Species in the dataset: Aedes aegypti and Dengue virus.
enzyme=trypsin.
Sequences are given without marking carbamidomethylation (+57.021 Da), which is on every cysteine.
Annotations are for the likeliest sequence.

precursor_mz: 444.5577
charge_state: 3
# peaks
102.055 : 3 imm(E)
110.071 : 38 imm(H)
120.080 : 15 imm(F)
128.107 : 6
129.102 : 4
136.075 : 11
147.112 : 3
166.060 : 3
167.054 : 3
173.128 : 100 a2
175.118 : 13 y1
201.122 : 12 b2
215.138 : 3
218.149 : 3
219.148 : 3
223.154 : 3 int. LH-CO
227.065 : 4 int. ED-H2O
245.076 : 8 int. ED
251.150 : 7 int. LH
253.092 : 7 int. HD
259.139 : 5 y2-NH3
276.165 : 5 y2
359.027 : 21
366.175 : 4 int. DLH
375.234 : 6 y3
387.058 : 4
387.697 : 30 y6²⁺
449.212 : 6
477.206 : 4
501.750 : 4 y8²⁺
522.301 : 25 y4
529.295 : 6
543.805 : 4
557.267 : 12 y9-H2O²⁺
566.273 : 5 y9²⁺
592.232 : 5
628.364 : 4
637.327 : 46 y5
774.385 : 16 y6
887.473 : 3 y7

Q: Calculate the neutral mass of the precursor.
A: Neutral mass = 3 × (m/z − 1.00728) = 1330.651 Da.

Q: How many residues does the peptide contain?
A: It contains 11 residues.

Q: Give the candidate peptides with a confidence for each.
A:
* SLEDLHDFVTR - secure, 99%

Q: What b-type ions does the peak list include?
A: b2.

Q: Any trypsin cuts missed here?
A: The peptide contains none.

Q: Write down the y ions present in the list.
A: y1, y2, y3, y4, y5, y6, y7, y8 and y9.

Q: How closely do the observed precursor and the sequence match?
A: Compared with the calculated m/z (444.5579), the error amounts to -0.3 ppm.